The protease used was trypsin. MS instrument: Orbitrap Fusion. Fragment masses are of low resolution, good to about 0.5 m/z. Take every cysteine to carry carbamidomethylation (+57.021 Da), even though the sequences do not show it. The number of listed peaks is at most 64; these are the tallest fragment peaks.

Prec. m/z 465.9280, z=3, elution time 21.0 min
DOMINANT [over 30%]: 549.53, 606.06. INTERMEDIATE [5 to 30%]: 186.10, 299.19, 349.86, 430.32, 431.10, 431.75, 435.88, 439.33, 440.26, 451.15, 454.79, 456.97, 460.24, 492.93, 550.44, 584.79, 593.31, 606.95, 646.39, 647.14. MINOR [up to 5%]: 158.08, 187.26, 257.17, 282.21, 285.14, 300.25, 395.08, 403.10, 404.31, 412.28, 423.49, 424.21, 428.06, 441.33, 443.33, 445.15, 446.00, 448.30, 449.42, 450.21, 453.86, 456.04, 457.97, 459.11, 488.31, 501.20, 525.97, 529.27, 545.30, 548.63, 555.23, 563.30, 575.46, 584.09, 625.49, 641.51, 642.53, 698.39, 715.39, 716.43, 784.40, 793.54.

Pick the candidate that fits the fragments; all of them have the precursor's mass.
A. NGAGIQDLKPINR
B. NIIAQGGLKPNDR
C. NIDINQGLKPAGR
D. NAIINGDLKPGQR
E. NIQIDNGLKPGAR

Option D.

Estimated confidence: near certain, 99%
Marked peaks: 435.88 = y8++, 492.93 = y9++ +N, 549.53 = y10++ +I, 606.06 = y11++ +I, 641.51 = y12++ +A, 186.10 = b2 +NA, 299.19 = b3 +I, 412.28 = b4 +I, 439.33 = y4-H2O, 460.24 = precursor-H2O+++